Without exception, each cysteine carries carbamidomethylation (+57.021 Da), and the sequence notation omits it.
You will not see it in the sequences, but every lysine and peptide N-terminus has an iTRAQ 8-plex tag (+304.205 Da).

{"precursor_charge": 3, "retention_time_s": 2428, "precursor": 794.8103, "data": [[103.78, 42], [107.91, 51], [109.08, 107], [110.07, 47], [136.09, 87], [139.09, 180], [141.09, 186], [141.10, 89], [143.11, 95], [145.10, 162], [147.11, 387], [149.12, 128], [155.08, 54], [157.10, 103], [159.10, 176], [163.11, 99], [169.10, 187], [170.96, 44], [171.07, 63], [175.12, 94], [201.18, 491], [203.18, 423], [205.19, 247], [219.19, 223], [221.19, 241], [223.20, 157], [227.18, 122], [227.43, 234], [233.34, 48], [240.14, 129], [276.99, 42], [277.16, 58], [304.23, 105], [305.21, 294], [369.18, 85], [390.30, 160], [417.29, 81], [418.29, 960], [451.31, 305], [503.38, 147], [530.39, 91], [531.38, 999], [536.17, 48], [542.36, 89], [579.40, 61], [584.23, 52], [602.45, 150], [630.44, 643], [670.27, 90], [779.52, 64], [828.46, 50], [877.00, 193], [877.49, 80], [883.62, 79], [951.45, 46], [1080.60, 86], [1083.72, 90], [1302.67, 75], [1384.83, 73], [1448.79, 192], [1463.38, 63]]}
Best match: LLVPAAEGEDSLKK
Match probability: 99%
Calculated mass: 2381.4298 Da
Mass error: -8.7 ppm
Intensity explained: 38%
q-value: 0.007
Observed mass: 2381.409 Da
Ion assignments:
a1	390.30
b1	418.29
y1	451.31
a2	503.38
b2	531.38
y4++	542.36
a3	602.45
b3	630.44
y10++	828.46
y11++	877.00
y2	883.62
y4	1083.72
y7	1384.83

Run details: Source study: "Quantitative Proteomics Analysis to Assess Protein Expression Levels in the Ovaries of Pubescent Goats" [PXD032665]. Sample from Capra hircus. Conditions of this sample: strain: Anhui white goat; material: ovary; itraq mix: prepubertal and pubertal ovaries. Digestion protease: trypsin. The data come from Q Exactive HF.